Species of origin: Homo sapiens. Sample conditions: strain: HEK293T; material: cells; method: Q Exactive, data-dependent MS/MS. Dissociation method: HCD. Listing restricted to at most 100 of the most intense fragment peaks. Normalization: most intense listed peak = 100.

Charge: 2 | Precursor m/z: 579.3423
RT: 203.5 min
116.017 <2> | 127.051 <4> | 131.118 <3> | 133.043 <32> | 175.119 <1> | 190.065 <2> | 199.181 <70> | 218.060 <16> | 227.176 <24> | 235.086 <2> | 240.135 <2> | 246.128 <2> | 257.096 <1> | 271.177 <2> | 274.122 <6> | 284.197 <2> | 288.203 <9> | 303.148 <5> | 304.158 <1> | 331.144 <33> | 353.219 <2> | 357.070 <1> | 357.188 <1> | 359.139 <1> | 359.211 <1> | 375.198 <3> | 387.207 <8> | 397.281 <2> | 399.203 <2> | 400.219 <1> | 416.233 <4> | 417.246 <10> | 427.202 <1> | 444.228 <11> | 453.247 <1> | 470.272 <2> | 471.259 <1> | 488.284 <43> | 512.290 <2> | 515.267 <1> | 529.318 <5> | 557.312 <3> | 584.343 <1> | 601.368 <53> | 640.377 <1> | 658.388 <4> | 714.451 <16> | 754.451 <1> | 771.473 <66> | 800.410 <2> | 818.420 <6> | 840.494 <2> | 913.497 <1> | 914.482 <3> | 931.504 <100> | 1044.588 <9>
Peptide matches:
  LLC[Carbamidomethyl]GLLAQ[Deamidated]IR 99%
Mods: carbamidomethylation on C3 and deamidation on Q8 | Error: +5.4 ppm | Intensity explained: 91% | Neutral mass: 1156.670 Da | Residues whose order the peaks leave open: none
Assignments: {"133.043": "C(cam) immonium", "175.119": "y1", "190.065": "int. C[Carbamidomethyl]G-CO", "199.181": "a2", "218.060": "int. C[Carbamidomethyl]G", "227.176": "b2", "246.128": "int. LC[Carbamidomethyl]-CO", "271.177": "y2-NH3", "274.122": "int. LC[Carbamidomethyl]", "284.197": "int. GLL", "288.203": "y2", "331.144": "int. LC[Carbamidomethyl]G", "359.211": "a3", "387.207": "b3", "400.219": "y3-NH3", "416.233": "a4", "417.246": "y3", "444.228": "b4", "470.272": "y4-H2O", "471.259": "y4-NH3", "488.284": "y4", "529.318": "a5", "557.312": "b5", "584.343": "y5-NH3", "601.368": "y5", "714.451": "y6", "754.451": "y7-NH3", "771.473": "y7", "914.482": "y8-NH3", "931.504": "y8", "1044.588": "y9"}